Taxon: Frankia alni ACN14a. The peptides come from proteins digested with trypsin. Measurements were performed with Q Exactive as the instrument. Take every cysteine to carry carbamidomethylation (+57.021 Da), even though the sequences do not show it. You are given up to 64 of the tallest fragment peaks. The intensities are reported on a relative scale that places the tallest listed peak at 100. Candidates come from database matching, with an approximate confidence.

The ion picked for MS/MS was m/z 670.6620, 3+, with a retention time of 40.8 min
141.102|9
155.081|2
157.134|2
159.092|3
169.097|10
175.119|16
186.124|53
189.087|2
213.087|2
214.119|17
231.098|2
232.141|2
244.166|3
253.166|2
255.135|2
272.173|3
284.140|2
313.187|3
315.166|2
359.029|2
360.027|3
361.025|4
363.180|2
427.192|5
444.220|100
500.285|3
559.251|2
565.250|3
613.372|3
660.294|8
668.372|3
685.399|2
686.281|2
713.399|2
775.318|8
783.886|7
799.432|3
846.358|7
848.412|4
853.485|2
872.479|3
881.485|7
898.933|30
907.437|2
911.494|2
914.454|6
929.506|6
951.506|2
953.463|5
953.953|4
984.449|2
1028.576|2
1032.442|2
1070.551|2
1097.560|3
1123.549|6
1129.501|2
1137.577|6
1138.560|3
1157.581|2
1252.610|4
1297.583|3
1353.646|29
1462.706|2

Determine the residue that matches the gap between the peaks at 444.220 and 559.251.
That is a gap of 115.031, so it matches aspartate (D) (residue mass 115.027).

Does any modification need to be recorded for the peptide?
None to report.

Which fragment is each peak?
y4 444.220 | a2 186.124 | y16²⁺ 898.933 | b2 214.119 | y1 175.119 | int. PA 169.097 | int. PA-CO 141.102 | y6 660.294 | y7 775.318 | y8 846.358 | b8 881.485 | b14²⁺ 783.886 | y4-NH3 427.192 | y15²⁺ 848.412 | y12 1297.583 | y10²⁺ 565.250 | int. TELR 500.285 | imm(W) 159.092 | y10 1129.501 | b6 713.399 | y9 1032.442 | b3 315.166 | a8 853.485 | int. PG 155.081 | int. PW 284.140 | y5 559.251 | int. PWADTD 686.281 | int. DP 213.087 | int. TE 231.098 | a6 685.399

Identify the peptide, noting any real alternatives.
{"NVTELRPAPWADTDPGDR": "confident, 99%"}
Likely also present: VNVVGPGLTVTER, charge 2, m/z 670.88; its peaks: b3 313.187 | y8 872.479 | y9 929.506 | y10 1028.576